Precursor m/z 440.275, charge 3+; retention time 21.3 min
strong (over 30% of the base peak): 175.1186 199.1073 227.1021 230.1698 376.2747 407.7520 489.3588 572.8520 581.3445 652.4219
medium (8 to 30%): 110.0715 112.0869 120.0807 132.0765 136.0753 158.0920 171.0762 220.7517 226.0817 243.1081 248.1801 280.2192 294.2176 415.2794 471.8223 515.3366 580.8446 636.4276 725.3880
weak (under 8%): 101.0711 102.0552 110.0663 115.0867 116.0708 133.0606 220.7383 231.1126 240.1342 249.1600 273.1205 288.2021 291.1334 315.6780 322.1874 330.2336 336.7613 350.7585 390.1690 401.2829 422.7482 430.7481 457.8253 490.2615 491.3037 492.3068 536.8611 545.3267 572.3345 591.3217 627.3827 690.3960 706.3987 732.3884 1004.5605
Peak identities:
m/z 175.1186: y1
m/z 572.8520: b6(2+)
m/z 230.1698: whole tag
m/z 415.2794: b3(2+)
m/z 158.0920: y1-17
m/z 515.3366: b5(2+)
m/z 112.0869: Imm-R-17
m/z 471.8223: b4(2+)
m/z 294.2176: b1(2+)
m/z 490.2615: y4
m/z 273.1205: y2-17
m/z 732.3884: y6
m/z 102.0552: Imm-E
m/z 350.7585: b2(2+)
Best candidate: (+229.16)-K(+229.16)IEISDR
Certainty: 99%
Not ruled out: none
Formula: C52[13C]8H105N13[15N]2O17
Backbone bonds with an ion: 6 of 6
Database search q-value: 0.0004
Protein: sulfate adenylyltransferase (sat, A0A6P1ZKR7)
Location: 35-41
Neutral mass: 1317.803 Da
Order not fixed by the main ion series: none

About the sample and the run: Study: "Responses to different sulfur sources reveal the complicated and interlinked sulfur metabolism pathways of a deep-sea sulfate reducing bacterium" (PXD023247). Organism of origin: Oceanidesulfovibrio marinus. Conditions of this sample: run type: fraction series; strain: CS1; material: cells. Enzymatic digestion was performed using trypsin. Recorded with HCD fragmentation (instrument: Q Exactive Plus).